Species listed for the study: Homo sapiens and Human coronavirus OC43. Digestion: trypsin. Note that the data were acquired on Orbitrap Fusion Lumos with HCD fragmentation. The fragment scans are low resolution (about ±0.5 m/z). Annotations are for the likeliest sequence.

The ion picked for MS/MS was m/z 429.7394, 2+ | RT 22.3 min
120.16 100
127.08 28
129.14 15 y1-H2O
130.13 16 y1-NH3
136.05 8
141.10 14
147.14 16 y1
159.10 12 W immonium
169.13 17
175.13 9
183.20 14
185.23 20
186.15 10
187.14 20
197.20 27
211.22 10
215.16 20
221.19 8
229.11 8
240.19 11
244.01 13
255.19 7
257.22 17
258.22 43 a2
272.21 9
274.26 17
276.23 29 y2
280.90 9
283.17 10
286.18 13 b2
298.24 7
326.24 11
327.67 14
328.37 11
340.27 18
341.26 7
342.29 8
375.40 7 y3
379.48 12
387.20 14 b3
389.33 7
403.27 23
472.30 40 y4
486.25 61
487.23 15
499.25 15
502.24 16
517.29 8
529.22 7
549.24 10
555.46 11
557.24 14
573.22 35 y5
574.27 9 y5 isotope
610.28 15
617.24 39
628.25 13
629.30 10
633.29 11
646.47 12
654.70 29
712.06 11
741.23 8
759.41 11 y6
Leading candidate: VWTPVEK (confidence 0.99)
Modifications: none | Formula: C41H63N9O11 | Error: -0.5 ppm | Cleavages seen: 6 of 6 | Observed mass: 857.464 Da | Order not fixed by the main ion series: none